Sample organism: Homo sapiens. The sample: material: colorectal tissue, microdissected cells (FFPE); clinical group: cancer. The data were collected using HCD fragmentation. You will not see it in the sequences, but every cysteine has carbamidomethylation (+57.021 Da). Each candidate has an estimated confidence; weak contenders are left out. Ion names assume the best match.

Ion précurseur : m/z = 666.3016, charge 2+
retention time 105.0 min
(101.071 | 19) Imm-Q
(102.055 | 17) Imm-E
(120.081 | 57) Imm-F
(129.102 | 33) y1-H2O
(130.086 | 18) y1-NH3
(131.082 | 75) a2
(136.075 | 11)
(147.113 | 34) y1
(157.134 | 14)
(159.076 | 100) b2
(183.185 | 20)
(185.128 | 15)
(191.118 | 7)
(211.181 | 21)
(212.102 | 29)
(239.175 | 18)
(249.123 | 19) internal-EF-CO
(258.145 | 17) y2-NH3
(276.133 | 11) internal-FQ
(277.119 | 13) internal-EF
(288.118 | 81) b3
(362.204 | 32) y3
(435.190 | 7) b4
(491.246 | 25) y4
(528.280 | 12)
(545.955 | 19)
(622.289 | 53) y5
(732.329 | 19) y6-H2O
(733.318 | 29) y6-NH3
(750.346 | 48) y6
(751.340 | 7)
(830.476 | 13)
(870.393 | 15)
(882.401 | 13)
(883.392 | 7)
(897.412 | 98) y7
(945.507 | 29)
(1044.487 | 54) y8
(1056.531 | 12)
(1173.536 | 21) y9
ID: SAEFFQMESQK
Posterior probability: 99%
Elemental formula: C58H86N14O20S | Monoisotopic mass: 1330.5864 Da | Share of listed intensity explained: 77% | Bond coverage: 8 of 10 | Source protein: Cullin-3 (CUL3, Q13618) | Residues the ladder does not order: S1-A2, S9-Q10